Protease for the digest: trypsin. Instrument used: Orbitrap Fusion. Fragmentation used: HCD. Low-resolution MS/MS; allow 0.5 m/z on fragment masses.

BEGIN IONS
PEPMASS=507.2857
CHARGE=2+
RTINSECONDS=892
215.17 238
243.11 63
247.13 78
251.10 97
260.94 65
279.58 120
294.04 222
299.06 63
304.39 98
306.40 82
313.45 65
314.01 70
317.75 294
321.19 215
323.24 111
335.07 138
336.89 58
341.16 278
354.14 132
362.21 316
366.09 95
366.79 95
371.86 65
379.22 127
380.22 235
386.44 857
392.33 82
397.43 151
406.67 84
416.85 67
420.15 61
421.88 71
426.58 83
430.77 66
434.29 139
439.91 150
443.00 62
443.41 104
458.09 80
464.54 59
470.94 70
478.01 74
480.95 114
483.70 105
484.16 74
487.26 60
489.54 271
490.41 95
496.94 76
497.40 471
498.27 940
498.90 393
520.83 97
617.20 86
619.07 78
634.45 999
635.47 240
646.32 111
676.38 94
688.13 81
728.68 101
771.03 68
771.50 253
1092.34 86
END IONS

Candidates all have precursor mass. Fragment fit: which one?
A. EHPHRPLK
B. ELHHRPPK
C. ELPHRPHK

ELHHRPPK, option B. b and y ions matched: 3 for A, 11 for B and 6 for C.

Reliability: secure
Peaks accounted for: y3 341.16, y4 497.40, y5 634.45, y5(2+) 317.75, y6 771.50, y6(2+) 386.44, y7(2+) 443.00, b2 243.11, b3 380.22, y3-H2O 323.24, b3-H2O 362.21, a2 215.17, p-H2O(2+) 498.27, y5 isotope 635.47